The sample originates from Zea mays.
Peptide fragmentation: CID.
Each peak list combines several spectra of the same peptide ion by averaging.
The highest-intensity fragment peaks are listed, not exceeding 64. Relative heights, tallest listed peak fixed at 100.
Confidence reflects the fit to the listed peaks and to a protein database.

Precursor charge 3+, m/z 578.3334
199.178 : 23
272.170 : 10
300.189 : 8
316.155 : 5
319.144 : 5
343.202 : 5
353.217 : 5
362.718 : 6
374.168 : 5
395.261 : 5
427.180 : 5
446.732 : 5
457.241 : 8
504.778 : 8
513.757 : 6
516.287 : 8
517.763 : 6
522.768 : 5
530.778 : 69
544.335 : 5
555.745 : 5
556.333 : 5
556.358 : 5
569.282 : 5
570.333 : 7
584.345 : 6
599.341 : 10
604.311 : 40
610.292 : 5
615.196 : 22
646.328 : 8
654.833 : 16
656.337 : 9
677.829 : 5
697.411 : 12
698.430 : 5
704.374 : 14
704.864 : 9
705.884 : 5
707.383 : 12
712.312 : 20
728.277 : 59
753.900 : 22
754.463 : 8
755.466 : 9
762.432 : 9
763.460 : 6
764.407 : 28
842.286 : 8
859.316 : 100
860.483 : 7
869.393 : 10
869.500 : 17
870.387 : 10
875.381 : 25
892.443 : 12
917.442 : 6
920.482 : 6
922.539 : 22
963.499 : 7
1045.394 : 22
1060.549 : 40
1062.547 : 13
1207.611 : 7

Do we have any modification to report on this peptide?
No reportable modification.

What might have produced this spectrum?
LLVVTFPAQGHINPAR
Posterior probability: 0.99

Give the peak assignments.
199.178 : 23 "a2"
272.170 : 10 "?"
300.189 : 8 "VVT internal"
316.155 : 5 "FPA internal"
319.144 : 5 "?"
343.202 : 5 "y3"
353.217 : 5 "?"
362.718 : 6 "?"
374.168 : 5 "?"
395.261 : 5 "?"
427.180 : 5 "?"
446.732 : 5 "y8(2+)"
457.241 : 8 "y4"
504.778 : 8 "?"
513.757 : 6 "?"
516.287 : 8 "?"
517.763 : 6 "?"
522.768 : 5 "?"
530.778 : 69 "y10(2+)"
544.335 : 5 "?"
555.745 : 5 "?"
556.333 : 5 "?"
556.358 : 5 "?"
569.282 : 5 "?"
570.333 : 7 "y5"
584.345 : 6 "?"
599.341 : 10 "?"
604.311 : 40 "y11(2+)"
610.292 : 5 "?"
615.196 : 22 "?"
646.328 : 8 "y12-NH3(2+)"
654.833 : 16 "y12(2+)"
656.337 : 9 "?"
677.829 : 5 "?"
697.411 : 12 "?"
698.430 : 5 "?"
704.374 : 14 "y13(2+)"
704.864 : 9 "y13(2+) iso1"
705.884 : 5 "?"
707.383 : 12 "y6"
712.312 : 20 "?"
728.277 : 59 "?"
753.900 : 22 "y14(2+)"
754.463 : 8 "?"
755.466 : 9 "?"
762.432 : 9 "?"
763.460 : 6 "?"
764.407 : 28 "y7"
842.286 : 8 "?"
859.316 : 100 "?"
860.483 : 7 "?"
869.393 : 10 "?"
869.500 : 17 "?"
870.387 : 10 "?"
875.381 : 25 "?"
892.443 : 12 "?"
917.442 : 6 "?"
920.482 : 6 "?"
922.539 : 22 "?"
963.499 : 7 "y9"
1045.394 : 22 "?"
1060.549 : 40 "y10"
1062.547 : 13 "?"
1207.611 : 7 "y11"

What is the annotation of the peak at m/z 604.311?
At m/z 604.311: y11(2+), corresponding to the last 11 residues (FPAQGHINPAR), charge 2+.

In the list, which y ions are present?
y3, y4, y5, y6, y7, y8, y9, y10, y11, y12, y13 and y14.